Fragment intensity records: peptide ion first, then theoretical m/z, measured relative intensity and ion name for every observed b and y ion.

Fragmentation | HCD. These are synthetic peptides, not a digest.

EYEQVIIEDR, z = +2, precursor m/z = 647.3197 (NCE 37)
175.119=529 = y1
290.146=390 = y2
293.113=170 = b2
419.188=280 = y3
422.156=50 = b3
532.273=589 = y4
550.214=30 = b4
645.357=999 = y5
649.283=20 = b5
744.425=579 = y6
872.484=330 = y7
1001.526=320 = y8
1164.589=20 = y9

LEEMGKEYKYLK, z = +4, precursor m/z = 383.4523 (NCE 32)
147.113=999 = y1
212.134=40 = y3 2+
243.134=190 = b2
260.197=460 = y2
276.181=30 = y4 2+
343.531=20 = y8 3+
357.713=240 = y5 2+
372.177=110 = b3
387.211=40 = y9 3+
423.260=629 = y3
486.282=140 = y7 2+
514.792=659 = y8 2+
551.355=260 = y4
580.313=330 = y9 2+
644.834=20 = y10 2+
714.419=250 = y5
817.376=20 = b7
843.461=370 = y6
971.556=20 = y7
1028.578=100 = y8

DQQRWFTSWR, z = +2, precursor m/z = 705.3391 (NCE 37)
175.119=509 = y1
244.093=200 = b2
361.198=90 = y2
372.151=60 = b3
431.204=70 = b6 2+
448.230=130 = y3
519.767=50 = y7 2+
528.253=170 = b4
549.278=240 = y4
583.796=60 = y8 2+
647.826=999 = y9 2+
696.346=400 = y5
714.332=60 = b5
861.400=70 = b6
882.426=440 = y6
962.448=80 = b7
1049.480=150 = b8
1235.559=60 = b9

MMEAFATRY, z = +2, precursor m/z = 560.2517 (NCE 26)
263.088=230 = b2
329.171=10 = y5 2+
338.182=20 = y2
392.131=140 = b3
439.230=90 = y3
463.168=50 = b4
494.731=20 = y8 2+
510.267=250 = y4
657.336=420 = y5
728.373=509 = y6
857.415=999 = y7
938.422=10 = b8
988.456=250 = y8

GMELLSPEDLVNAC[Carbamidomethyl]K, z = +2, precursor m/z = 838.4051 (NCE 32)
147.113=30 = y1
189.069=470 = b2
307.143=150 = y2
318.112=859 = b3
378.181=100 = y3
431.196=350 = b4
492.223=460 = y4
523.253=120 = y9 2+
544.280=80 = b5
566.769=40 = y10 2+
591.292=170 = y5
623.311=50 = y11 2+
631.312=70 = b6
704.376=150 = y6
819.403=110 = y7
948.445=50 = y8
1045.498=999 = y9
1132.530=959 = y10
1245.614=280 = y11
1358.698=60 = y12

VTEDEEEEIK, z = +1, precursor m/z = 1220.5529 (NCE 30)
147.113=280 = y1
201.123=200 = b2
260.197=270 = y2
389.239=300 = y3
445.193=330 = b4
518.282=729 = y4
574.235=430 = b5
647.325=699 = y5
703.278=549 = b6
776.367=669 = y6
832.321=789 = b7
891.394=420 = y7
961.363=999 = b8
1020.437=290 = y8

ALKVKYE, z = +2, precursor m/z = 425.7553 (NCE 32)
148.060=270 = y1
185.128=180 = b2
311.124=370 = y2
313.223=50 = b3
333.695=350 = y5 2+
352.229=40 = b6 2+
390.237=250 = y6 2+
412.292=190 = b4
439.219=639 = y3
538.287=589 = y4
540.387=30 = b5
666.382=999 = y5
703.450=30 = b6
779.466=60 = y6

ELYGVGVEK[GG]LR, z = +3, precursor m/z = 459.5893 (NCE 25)
175.119=130 = y1
243.134=100 = b2
265.674=30 = y3 2+
288.203=200 = y2
330.195=110 = y4 2+
379.730=180 = y5 2+
408.240=709 = y6 2+
457.775=320 = y7 2+
463.219=30 = b4
486.285=689 = y8 2+
530.341=340 = y3
567.817=709 = y9 2+
619.309=60 = b6
624.359=50 = y10 2+
659.383=999 = y4
758.452=110 = y5
815.473=739 = y6
914.542=50 = y7
971.563=40 = y8

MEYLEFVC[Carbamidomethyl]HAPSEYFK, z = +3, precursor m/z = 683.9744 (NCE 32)
147.113=280 = y1
261.090=999 = b2
294.181=250 = y2
424.154=230 = b3
457.245=140 = y3
489.738=60 = y8 2+
537.238=10 = b4
569.753=160 = y9 2+
586.287=50 = y4
619.287=100 = y10 2+
692.821=270 = y11 2+
757.343=250 = y12 2+
770.372=599 = y6
813.885=270 = y13 2+
841.409=340 = y7
895.416=310 = y14 2+
959.938=100 = y15 2+
978.468=210 = y8
1138.499=240 = y9
1237.567=90 = y10
1384.635=60 = y11
1513.678=40 = y12

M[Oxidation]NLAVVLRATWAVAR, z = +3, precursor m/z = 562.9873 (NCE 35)
175.119=220 = y1
246.156=10 = y2
262.086=210 = b2
345.224=30 = y3
375.170=130 = b3
416.262=40 = y4
446.207=10 = b4
465.767=30 = y8 2+
522.309=100 = y9 2+
571.843=320 = y10 2+
602.341=40 = y5
621.378=509 = y11 2+
656.896=999 = y12 2+
703.389=30 = y6
713.438=340 = y13 2+
770.460=150 = y14 2+
774.426=50 = y7
913.529=20 = b8